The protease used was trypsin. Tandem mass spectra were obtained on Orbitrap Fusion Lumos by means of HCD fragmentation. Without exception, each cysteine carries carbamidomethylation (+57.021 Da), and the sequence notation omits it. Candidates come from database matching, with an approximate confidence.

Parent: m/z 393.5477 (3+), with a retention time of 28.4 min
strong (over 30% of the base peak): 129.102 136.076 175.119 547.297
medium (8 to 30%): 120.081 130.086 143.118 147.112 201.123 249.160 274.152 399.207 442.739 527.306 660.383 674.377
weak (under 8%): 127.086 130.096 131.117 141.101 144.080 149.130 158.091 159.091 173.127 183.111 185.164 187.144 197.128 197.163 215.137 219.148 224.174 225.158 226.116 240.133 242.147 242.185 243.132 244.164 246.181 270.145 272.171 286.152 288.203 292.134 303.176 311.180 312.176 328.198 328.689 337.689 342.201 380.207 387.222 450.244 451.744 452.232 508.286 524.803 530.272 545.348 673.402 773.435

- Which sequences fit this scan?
  YIEVFKSHR
Estimated confidence: 99%

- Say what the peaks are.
  m/z 175.119: y(1)
m/z 312.176: y(2)
m/z 399.207: y(3)
m/z 527.306: y(4)
m/z 674.377: y(5)
m/z 337.689: y(5)²⁺
m/z 773.435: y(6)
m/z 387.222: y(6)²⁺
m/z 451.744: y(7)²⁺
m/z 508.286: y(8)²⁺
m/z 158.091: y(1)-NH3
m/z 328.689: y(5)-H2O²⁺
m/z 442.739: y(7)-H2O²⁺
m/z 249.160: a(2)
m/z 342.201: int. IEV
m/z 120.081: imm(F)
m/z 136.076: imm(Y)

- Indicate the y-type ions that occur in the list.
  y1, y2, y3, y4, y5, y6, y7 and y8.

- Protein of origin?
  Heterogeneous nuclear ribonucleoprotein F (HNRNPF, P52597), residues 82 to 90.

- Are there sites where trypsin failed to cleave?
  1; cleavage was missed after K6.